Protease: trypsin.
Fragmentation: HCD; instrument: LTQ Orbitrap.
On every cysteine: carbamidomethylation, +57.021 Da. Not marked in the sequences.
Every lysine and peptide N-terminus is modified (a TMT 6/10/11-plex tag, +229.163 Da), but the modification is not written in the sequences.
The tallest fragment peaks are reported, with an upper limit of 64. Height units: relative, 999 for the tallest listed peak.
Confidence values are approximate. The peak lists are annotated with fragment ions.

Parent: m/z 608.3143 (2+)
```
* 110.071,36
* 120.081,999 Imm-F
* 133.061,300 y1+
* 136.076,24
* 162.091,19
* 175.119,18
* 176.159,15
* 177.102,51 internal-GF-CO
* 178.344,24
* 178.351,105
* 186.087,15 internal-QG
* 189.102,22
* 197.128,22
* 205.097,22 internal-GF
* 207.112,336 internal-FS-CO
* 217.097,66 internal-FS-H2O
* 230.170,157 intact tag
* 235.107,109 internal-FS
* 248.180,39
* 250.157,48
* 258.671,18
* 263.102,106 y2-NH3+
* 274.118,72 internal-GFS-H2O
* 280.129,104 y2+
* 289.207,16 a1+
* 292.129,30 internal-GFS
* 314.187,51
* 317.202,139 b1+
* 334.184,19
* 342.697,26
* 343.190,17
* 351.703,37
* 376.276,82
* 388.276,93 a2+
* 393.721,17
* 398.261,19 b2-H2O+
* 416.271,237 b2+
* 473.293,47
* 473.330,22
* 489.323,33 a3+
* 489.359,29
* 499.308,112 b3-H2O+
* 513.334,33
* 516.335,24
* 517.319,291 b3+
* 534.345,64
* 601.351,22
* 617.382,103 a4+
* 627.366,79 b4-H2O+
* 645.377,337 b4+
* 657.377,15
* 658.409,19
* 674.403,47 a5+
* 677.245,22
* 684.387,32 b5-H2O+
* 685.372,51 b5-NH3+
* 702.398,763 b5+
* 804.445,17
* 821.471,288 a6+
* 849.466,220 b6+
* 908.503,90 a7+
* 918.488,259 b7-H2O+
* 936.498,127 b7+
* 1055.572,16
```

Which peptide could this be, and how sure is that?
1) SVTQGFSFN [near certain]

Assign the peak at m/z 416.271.
You are looking at b2+ at m/z 416.271, which corresponds to the first 2 residues (SV), charge 1+.